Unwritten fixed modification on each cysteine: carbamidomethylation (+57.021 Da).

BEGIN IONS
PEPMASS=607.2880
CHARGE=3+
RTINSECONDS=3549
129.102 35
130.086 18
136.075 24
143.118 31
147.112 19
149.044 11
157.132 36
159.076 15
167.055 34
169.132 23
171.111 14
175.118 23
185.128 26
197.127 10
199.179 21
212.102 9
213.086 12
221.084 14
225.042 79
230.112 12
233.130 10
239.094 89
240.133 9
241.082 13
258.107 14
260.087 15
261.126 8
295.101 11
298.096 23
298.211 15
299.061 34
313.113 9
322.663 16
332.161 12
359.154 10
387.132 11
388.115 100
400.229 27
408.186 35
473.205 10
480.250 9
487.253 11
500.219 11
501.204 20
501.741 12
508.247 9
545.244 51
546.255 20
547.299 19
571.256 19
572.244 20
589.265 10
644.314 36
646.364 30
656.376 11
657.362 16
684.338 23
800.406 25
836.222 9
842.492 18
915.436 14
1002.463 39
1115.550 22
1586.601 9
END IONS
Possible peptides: {"GLASEEM(+15.99)DEPVVFPQR": "90%"}
Molecular formula: C78H122N20O28S; Calculated mass: 1818.8458 Da; Error: -2.0 ppm; Intensity explained: 12%; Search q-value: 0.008; Protein's organism: Nitrospira moscoviensis; Order taken from the database: G1-L2, A3-E9, P10-V11, P14-Q15
What each peak is: 143.118 = a2, 171.111 = b2, 175.118 = y1, 400.229 = y3, 547.299 = y4, 646.364 = y5, 842.492 = y7

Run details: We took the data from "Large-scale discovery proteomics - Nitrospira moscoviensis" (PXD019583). Sample origin: Nitrospira moscoviensis. Recorded for this sample: run type: fraction series; strain: M-1; genome: NZ_CP011801.1; material: cells; medium: NOB mineral salts medium with nitrite; setting: membrane bioreactor, steady state; extract: soluble protein fraction, high pH reversed-phase fractionated; fraction: high pH fraction 3. Peptides were produced with trypsin as the protease. Instrument: Q Exactive.